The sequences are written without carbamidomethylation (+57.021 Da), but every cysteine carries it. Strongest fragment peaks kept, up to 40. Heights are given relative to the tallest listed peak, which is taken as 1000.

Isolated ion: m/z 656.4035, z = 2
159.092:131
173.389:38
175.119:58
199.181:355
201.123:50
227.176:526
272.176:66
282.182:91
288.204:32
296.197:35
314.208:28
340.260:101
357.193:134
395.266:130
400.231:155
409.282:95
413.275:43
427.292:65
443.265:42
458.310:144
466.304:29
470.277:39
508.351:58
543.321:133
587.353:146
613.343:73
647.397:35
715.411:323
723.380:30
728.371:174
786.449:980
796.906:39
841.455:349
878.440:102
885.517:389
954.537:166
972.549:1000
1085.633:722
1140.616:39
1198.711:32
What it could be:
#1 LLLSVAQEGLIR	confident, 99%
Calculated mass: 1310.7922 Da; Error: +0.2 ppm; Matched intensity: 77%; Measured neutral mass: 1310.792 Da; Stretches of unproven order: G9-L10
Ion assignments: y9 = 972.549, y7 = 786.449, y10 = 1085.633, b2 = 227.176, y8 = 885.517, a2 = 199.181, y6 = 715.411, y9-H2O = 954.537, y5 = 587.353, y4 = 458.310, y10++ = 543.321, b3 = 340.260, b4-H2O = 409.282, b4 = 427.292, y1 = 175.119, b5-H2O = 508.351, internal LS = 201.123, internal LLSV = 413.275, y8++ = 443.265, internal LLS-H2O = 296.197, precursor-H2O++ = 647.397, y11 = 1198.711, y2 = 288.204, internal LLS = 314.208
Likely interfering peptide: VAWILDNVPGAR (2+), giving b3 = 357.193, y4 = 400.231, b4 = 470.277, y6 = 613.343, y7 = 728.371, y8 = 841.455, y10 = 1140.616

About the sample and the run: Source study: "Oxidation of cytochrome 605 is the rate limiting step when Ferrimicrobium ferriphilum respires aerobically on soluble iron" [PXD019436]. Sampled organism(s): Ferrimicrobium acidiphilum DSM 19497. Experimental condition: run type: fraction series; strain: DSM 19497; material: cells; fraction: basic reverse phase fraction 03. Peptides were generated by digestion with trypsin. MS2 spectra: HCD, acquired on Orbitrap Fusion.